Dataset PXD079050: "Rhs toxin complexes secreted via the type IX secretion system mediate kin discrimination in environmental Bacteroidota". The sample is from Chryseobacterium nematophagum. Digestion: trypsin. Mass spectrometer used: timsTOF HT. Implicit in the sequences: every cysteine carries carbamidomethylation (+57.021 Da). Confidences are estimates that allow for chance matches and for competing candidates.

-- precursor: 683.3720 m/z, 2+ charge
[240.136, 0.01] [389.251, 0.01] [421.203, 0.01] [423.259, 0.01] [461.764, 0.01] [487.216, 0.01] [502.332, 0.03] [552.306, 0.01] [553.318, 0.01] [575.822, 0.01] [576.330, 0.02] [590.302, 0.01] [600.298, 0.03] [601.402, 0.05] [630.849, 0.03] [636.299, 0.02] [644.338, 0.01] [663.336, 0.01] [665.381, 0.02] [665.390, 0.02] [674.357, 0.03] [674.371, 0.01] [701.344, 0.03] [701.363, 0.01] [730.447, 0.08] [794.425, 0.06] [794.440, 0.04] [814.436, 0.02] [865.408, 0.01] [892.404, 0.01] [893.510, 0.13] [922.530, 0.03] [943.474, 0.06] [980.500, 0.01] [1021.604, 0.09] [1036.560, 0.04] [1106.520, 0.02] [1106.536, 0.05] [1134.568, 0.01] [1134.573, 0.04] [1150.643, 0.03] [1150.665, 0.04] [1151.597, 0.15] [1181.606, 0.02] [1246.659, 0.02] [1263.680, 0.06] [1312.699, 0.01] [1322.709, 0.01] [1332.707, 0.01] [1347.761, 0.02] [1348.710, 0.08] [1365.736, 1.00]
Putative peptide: TLDNKEIEYIK - 99%
Mass error: +7.8 ppm
Source protein: DNA ligase (ligA, A0A3M7LBL1)
Peak assignments: 423.26 y3 | 552.31 y4 | 665.39 y5 | 794.43 y6 | 922.53 y7 | 461.76 y7++ | 1036.56 y8 | 1151.60 y9 | 701.34 b6 | 814.44 b7 | 943.47 b8 | 1106.54 b9 | 1134.57 y9-NH3 | 1246.66 y10-H2O | 674.36 parent-H2O++ | 1365.74 parent | 487.22 int(DNKE)